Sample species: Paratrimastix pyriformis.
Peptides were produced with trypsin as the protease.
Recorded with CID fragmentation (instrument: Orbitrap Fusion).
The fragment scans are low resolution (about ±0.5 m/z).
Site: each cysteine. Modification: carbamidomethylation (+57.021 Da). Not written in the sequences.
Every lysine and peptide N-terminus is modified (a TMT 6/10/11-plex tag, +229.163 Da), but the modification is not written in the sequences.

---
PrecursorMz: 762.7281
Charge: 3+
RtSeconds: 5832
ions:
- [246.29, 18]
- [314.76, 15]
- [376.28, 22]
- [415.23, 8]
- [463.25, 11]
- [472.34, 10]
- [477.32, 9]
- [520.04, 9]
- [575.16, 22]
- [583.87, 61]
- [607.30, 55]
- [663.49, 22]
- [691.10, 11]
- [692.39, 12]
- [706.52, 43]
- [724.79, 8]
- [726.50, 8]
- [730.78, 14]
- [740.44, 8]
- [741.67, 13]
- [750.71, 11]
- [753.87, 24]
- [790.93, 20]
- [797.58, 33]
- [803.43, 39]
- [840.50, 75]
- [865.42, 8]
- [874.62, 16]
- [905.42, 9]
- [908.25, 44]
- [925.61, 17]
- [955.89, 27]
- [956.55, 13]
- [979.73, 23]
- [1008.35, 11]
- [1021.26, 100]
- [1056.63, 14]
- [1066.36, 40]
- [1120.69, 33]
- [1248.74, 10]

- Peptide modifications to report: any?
  Negative.

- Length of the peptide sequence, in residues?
  18 residues in total.

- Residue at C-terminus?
  The residue is arginine (R).

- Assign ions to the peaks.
  y_2 246.29, y_5++ 314.76, y_4 472.34, y_9++ 520.04, y_10-H2O++ 575.16, y_10++ 583.87, b_3 607.30, b_4 706.52, y_6-NH3 740.44, y_14++ 790.93, b_5 803.43, y_15++ 840.50, b_6 874.62, b_14++ 908.25, y_8 925.61, b_15++ 956.55, y_17++ 979.73, b_16++ 1021.26, b_17++ 1056.63, b_8 1120.69, b_9 1248.74

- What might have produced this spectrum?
  * VYDVPAMDQIPAERPEAR (99%)

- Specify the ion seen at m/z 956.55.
  That's b_15++ at m/z 956.55, in other words the first 15 residues (VYDVPAMDQIPAERP), charge 2+.

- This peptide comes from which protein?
  Serine-threonine kinase receptor-associated protein (PAPYR_8523, A0ABQ8UG32), residues 146 to 163.